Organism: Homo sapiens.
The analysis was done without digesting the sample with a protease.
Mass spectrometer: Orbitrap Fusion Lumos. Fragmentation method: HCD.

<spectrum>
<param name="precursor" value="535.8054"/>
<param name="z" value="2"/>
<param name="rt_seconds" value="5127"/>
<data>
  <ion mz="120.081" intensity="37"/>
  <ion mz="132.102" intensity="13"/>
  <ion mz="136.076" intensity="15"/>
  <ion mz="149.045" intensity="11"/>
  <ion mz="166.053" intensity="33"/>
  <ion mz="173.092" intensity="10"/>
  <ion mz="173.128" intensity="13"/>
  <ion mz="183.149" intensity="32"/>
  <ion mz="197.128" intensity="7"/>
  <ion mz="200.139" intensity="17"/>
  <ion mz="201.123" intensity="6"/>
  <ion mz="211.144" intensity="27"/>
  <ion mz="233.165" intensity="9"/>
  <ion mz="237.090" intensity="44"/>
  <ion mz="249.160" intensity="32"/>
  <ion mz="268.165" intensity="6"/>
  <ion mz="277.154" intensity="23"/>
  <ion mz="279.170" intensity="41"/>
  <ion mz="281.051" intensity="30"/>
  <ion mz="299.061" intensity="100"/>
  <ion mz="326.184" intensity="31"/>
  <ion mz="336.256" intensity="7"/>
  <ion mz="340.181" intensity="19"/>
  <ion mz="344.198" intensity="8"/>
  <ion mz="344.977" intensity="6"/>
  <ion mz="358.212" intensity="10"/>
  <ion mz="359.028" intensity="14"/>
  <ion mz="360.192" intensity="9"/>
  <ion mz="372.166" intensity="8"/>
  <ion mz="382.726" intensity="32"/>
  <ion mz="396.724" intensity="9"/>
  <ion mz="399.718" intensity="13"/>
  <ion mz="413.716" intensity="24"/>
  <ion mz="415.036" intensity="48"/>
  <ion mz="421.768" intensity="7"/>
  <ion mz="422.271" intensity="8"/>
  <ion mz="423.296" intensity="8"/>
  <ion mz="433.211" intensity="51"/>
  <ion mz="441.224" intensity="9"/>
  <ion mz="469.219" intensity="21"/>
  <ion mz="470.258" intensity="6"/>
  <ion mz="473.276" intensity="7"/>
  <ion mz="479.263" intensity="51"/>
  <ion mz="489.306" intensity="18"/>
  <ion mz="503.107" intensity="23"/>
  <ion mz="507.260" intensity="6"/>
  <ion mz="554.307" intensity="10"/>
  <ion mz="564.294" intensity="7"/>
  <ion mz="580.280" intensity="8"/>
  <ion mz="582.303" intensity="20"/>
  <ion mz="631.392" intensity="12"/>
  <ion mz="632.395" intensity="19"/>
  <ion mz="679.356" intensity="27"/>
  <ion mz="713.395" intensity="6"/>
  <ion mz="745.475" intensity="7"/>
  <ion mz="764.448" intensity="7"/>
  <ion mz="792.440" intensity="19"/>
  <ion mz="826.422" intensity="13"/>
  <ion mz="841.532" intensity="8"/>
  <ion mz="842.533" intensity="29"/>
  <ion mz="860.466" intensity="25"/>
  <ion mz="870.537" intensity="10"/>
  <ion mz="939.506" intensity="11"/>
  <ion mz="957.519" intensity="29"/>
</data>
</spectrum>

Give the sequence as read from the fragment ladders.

Given a precursor m/z of 535.8054 and a charge of 2+, the neutral mass equals 1069.596 Da.

y ladder, read from the C-terminal end, beginning with water plus a proton (19.018):
y1 132.102: +113.084 = L/I
y2 279.170: +147.068 = F
y4 489.306: +210.136 = a gap that may be L/I + P (this step gives no order)
y6 713.395: +224.089 = a gap that may be H + S (this step gives no order)
y7 860.466: +147.071 = F
y8 957.519: +97.053 = P
Whole peptide (MH+) minus the last y ion: 113.08 = L/I

The b-ion series, read from the N-terminus, with a start of 1.007 (one proton):
b2 211.144: +210.137 = a gap that may be L/I + P (this step gives no order)
b3 358.212: +147.068 = F
b5 582.303: +224.091 = a gap that may be H + S (this step gives no order)
b6 679.356: +97.053 = P
b7 792.440: +113.084 = L/I
b8 939.506: +147.066 = F
Going from the last b ion to the whole peptide (MH+ minus water): 113.09 = L/I

The steps fix LPF<224.091>PLFL, where a mass stands for residues that they leave open. Any L could be I.

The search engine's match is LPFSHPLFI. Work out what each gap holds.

Gap 224.091 -> SH (224.091)
The peptide's calculated mass is 1069.596 Da.

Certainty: secure, 99%
Fragment annotation: 120.081 -> imm(F), 132.102 -> y1, 183.149 -> a2, 211.144 -> b2, 279.170 -> y2, 340.181 -> b6(2+), 358.212 -> b3, 372.166 -> FSH internal, 396.724 -> b7(2+), 469.219 -> PFSH internal, 470.258 -> b8(2+), 479.263 -> y8(2+), 489.306 -> y4, 554.307 -> a5, 564.294 -> b5-H2O, 582.303 -> b5, 679.356 -> b6, 713.395 -> y6, 764.448 -> a7, 792.440 -> b7, 860.466 -> y7, 939.506 -> b8, 957.519 -> y8